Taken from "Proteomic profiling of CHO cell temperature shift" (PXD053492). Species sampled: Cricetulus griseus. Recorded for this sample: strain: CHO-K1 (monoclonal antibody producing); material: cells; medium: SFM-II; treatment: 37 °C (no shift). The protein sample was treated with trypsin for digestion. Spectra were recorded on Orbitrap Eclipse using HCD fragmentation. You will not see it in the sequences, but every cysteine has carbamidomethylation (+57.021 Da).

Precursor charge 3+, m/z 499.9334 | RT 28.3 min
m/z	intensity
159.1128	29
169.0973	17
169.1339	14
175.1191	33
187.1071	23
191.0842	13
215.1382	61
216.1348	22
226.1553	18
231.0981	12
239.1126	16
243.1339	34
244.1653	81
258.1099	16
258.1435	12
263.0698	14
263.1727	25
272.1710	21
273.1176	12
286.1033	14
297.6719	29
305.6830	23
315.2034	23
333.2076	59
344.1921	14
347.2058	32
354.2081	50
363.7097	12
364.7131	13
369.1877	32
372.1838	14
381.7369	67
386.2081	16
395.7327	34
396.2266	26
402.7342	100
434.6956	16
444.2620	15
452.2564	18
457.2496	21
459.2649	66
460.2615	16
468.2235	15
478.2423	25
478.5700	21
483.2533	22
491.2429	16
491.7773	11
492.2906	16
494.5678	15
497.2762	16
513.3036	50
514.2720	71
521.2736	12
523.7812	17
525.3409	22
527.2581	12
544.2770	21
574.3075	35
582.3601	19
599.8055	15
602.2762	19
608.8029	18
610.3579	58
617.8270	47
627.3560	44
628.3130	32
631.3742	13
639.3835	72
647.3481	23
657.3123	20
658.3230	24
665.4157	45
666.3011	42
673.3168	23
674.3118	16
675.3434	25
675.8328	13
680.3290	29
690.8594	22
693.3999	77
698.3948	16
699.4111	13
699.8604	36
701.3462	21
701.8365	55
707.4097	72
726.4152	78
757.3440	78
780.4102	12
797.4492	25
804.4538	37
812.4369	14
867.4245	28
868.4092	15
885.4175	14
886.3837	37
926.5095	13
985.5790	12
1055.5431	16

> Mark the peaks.
159.1128	a2
169.0973	b2-H2O
187.1071	b2
226.1553	y2-H2O
244.1653	y2
263.1727	y5++
315.2034	b3
363.7097	y8++
525.3409	y5
582.3601	y6
639.3835	y7
647.3481	y13-H2O++
690.8594	y14-H2O++
699.8604	y14++
701.3462	b6
726.4152	y8
797.4492	y9
1055.5431	y11

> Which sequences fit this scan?
VSKQEEASGGPLAPK
How sure: 0.99
Apparently also in the isolation window: VSNALGPQGR/2 at m/z 499.77, with y1 175.1191, y4 457.2496, y5 514.2720, y6 627.3560, y7 698.3948, y8 812.4369